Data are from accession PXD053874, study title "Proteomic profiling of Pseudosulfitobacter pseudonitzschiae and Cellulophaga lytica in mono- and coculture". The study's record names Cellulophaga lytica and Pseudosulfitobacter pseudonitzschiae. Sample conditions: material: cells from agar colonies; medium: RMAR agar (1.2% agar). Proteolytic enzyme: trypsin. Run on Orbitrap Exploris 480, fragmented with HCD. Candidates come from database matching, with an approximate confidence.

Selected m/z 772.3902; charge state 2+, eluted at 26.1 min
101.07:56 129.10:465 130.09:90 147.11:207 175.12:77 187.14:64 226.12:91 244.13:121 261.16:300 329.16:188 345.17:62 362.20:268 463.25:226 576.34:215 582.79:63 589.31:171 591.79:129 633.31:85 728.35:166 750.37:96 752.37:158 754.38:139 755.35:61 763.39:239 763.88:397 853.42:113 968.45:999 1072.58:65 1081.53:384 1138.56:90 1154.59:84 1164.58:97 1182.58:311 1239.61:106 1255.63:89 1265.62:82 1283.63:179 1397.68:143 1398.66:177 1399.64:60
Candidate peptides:
* RGDIFYTDITTNK, 0.99
Elemental formula: C68H106N18O23
Calculated mass: 1542.7678 Da
Mass error: -1.3 ppm
Cleavages seen: 9 of 12
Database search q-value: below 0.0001
Source protein: Secreted dipeptidyl-peptidase IV family protein (Celly_0995, F0RE62)
Protein positions: 109-121
Taxon: Cellulophaga lytica
Neutral mass: 1542.766 Da
Order not fixed by the main ion series: R1-D3, I4-F5
Assignments:
| m/z | ion |
|---|---|
| 129.10 | y(1)-18 |
| 130.09 | y(1)-17 |
| 147.11 | y(1) |
| 244.13 | y(2)-17 |
| 261.16 | y(2) |
| 329.16 | b(3) |
| 345.17 | y(3)-17 |
| 362.20 | y(3) |
| 463.25 | y(4) |
| 576.34 | y(5) |
| 582.79 | b(10)-18(2+) |
| 589.31 | b(5) |
| 591.79 | b(10)(2+) |
| 633.31 | b(11)-18(2+) |
| 752.37 | b(6) |
| 763.39 | p-18(2+) |
| 763.88 | p-17(2+) |
| 853.42 | b(7) |
| 968.45 | b(8) |
| 1081.53 | b(9) |
| 1154.59 | a(10) |
| 1164.58 | b(10)-18 |
| 1182.58 | b(10) |
| 1255.63 | a(11) |
| 1265.62 | b(11)-18 |
| 1283.63 | b(11) |
| 1397.68 | b(12) |